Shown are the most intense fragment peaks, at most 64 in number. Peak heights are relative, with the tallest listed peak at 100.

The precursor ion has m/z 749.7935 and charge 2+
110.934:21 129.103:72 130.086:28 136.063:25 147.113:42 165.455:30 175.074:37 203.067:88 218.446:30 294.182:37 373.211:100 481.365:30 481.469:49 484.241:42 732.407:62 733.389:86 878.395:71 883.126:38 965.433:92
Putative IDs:
1. SDDDTSNFDEPEK, probability 90%
Chemical formula: C60H87N15O30
Theoretical neutral mass: 1497.5743 Da
Explained intensity: 58%
Cleavages seen: 5 of 12
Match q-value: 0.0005
Protein match: Citron Rho-interacting kinase (CIT, O14578)
Observed mass: 1497.572 Da
Marked peaks: 147.113: y(1), 373.211: y(3), 878.395: y(7), 965.433: y(8), 203.067: b(2), 129.103: y(1)-H2O, 130.086: y(1)-NH3, 484.241: y(4)-H2O, 175.074: a(2)

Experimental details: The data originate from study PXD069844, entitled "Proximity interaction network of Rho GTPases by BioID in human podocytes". This one is from Homo sapiens. Sample details: material: immortalized podocytes, streptavidin pulldown; treatment: BioID bait Rac1; genotype: wild type. Cleavage enzyme: trypsin. MS instrument: Orbitrap Fusion.